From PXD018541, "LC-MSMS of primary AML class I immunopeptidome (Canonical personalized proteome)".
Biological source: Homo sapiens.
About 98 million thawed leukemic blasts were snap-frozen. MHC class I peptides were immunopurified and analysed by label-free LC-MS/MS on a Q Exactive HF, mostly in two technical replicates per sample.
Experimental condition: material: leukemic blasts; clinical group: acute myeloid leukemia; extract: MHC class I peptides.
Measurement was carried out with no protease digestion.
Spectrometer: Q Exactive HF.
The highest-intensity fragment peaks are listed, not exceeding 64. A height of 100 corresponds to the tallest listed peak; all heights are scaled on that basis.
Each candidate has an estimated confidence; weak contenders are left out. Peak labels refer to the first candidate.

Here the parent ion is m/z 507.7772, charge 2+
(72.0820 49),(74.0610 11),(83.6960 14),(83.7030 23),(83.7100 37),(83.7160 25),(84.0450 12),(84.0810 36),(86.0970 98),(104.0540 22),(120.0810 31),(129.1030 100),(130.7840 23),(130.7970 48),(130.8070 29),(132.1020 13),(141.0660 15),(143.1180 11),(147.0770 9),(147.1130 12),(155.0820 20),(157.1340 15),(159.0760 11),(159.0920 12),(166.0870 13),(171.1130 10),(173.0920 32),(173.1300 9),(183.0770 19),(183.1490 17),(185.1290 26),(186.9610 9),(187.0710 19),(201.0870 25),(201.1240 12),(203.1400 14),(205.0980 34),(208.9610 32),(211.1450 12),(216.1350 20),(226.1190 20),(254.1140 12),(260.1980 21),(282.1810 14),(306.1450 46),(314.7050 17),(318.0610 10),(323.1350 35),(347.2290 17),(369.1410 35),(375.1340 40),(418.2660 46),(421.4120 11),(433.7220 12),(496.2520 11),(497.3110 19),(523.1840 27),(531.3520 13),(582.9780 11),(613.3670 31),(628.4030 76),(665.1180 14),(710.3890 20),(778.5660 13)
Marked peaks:
immonium E-18: 84.05
immonium K-17: 84.08
immonium L/I: 86.10
y1: 132.10
a2: 173.09
b2-18: 183.08
b2: 201.09
b3-18: 254.11
y2: 260.20
internal-PLA: 282.18
y6^2: 314.71
y3: 347.23
b4-18: 369.14
y4: 418.27
internal-PLASK: 497.31
y5: 531.35
y6: 628.40
Match: EAADPLASKL (confidence 99%)
Modified residues: none
Molecular formula: C44H75N11O16
Monoisotopic mass: 1013.5393 Da
Mass error: +0.5 ppm
Backbone bonds with an ion: 7 of 9
Species: Homo sapiens
Order not fixed by the main ion series: E1-A2, A3-D4